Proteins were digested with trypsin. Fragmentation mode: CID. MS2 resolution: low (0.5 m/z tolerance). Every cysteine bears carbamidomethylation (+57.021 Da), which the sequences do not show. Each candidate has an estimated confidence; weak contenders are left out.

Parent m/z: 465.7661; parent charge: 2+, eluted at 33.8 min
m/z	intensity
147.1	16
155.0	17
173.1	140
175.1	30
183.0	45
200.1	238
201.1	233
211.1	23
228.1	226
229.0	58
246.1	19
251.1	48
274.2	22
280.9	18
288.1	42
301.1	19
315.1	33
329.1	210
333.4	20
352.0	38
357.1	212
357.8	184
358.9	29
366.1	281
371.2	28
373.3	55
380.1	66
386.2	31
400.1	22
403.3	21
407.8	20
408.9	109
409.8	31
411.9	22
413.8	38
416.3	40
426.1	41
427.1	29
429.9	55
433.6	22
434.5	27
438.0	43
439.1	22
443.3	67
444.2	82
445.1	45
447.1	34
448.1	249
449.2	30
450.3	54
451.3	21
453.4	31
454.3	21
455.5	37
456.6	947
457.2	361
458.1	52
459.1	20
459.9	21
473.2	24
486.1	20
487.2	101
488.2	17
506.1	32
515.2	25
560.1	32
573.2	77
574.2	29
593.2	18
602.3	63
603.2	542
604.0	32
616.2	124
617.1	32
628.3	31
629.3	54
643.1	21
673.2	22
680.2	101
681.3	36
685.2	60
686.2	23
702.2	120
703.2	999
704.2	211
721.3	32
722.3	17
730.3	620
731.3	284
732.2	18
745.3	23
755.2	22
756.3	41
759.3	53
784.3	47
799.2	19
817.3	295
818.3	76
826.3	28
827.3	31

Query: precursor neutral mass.
Mass (neutral) 929.518 Da, computed as (m/z − 1.00728) × 2.

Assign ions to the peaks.
* 246.1 = y(2)
* 473.2 = y(4)
* 602.3 = y(5)
* 673.2 = y(6)
* 730.3 = y(7)
* 366.1 = y(7)^2
* 817.3 = y(8)
* 329.1 = b(4)
* 685.2 = b(7)
* 784.3 = b(8)
* 228.1 = y(2)-18
* 183.0 = b(2)-18
* 173.1 = a(2)
* 456.6 = prec-18^2
* 686.2 = b(7)+i
* 731.3 = y(7)+i
* 818.3 = y(8)+i

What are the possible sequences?
  ISGAENIVK: 0.99

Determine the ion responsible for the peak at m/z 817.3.
At m/z 817.3 the ion is y(8), which denotes the last 8 residues (SGAENIVK), charge 1+.